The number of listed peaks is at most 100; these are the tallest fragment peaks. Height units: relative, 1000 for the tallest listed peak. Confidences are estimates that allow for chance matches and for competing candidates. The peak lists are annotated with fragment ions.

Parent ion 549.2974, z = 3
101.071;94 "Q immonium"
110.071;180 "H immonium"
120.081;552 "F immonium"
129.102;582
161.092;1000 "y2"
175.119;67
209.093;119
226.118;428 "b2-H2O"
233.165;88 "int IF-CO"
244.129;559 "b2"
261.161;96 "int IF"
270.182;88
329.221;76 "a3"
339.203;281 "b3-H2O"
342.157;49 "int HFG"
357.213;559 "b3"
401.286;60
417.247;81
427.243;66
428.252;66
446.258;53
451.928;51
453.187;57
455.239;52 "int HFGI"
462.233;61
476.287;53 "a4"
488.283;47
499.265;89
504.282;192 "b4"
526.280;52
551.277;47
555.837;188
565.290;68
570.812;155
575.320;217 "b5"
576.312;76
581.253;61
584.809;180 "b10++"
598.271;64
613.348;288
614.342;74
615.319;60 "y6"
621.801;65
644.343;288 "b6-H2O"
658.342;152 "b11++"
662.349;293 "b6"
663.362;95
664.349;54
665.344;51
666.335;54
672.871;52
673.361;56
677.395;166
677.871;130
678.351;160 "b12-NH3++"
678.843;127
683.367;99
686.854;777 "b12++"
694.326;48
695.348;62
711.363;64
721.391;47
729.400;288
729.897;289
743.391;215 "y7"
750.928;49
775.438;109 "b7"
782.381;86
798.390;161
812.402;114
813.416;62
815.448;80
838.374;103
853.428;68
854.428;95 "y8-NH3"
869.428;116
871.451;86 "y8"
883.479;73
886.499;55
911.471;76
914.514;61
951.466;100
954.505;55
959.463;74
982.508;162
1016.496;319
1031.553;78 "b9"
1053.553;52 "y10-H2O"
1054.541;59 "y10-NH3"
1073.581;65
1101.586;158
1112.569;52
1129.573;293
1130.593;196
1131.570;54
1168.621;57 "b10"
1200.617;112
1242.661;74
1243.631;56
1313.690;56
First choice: DKIFASIQQHFGIAA (prob. 99%)
Modifications: none | Elemental formula: C76H116N20O21 | Monoisotopic mass: 1644.8624 Da | Backbone bonds with an ion: 12 of 14 | Organism: Akkermansia muciniphila | Residues whose order the peaks leave open: D1-K2

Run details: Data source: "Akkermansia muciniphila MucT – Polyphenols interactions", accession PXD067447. The sample was taken from Akkermansia muciniphila ATCC BAA-835. For digestion, trypsin was used. How were the spectra acquired? On Orbitrap Exploris 480, using HCD.